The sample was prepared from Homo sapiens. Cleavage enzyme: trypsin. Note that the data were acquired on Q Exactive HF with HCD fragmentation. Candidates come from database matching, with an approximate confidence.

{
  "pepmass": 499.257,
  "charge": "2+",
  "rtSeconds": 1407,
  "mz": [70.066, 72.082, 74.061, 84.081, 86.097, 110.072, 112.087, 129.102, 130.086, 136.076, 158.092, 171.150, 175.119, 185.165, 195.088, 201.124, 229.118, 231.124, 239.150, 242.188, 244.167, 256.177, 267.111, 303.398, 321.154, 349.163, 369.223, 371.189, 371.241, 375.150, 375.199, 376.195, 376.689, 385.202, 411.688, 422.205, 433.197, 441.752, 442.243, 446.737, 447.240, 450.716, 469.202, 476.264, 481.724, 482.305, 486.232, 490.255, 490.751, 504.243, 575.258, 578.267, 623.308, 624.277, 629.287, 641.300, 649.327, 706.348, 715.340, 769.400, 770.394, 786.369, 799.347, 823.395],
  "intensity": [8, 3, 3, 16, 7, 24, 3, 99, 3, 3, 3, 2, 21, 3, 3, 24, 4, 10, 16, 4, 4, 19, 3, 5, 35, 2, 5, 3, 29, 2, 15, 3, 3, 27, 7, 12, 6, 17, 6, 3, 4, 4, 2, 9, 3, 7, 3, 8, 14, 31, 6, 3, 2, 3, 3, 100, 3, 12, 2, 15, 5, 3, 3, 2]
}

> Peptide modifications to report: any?
Nope.

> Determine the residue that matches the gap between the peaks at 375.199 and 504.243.
Here the gap is 129.044, a match for glutamate (E) with its residue mass of 129.043.

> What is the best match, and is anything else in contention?
DLKHEAER (99%)

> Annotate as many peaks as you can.
641.30 -> y5+; 321.15 -> y5++; 504.24 -> y4+; 385.20 -> y6++; 201.12 -> a2+; 110.07 -> imm H; 175.12 -> y1+; 84.08 -> imm K-NH3; 769.40 -> y6+; 375.20 -> y3+; 476.26 -> b4-H2O+; 490.26 -> parent-H2O++; 86.10 -> imm L/I; 242.19 -> int. LK; 229.12 -> b2+; 624.28 -> y5-NH3+; 486.23 -> y4-H2O+; 267.11 -> int. HE; 376.20 -> y6-H2O++; 376.69 -> y6-NH3++; 112.09 -> imm R-NH3; 158.09 -> y1-NH3+; 823.40 -> b7+

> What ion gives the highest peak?
The peak at m/z 641.300 comes from y5+, that is, the last 5 residues (HEAER), charge 1+.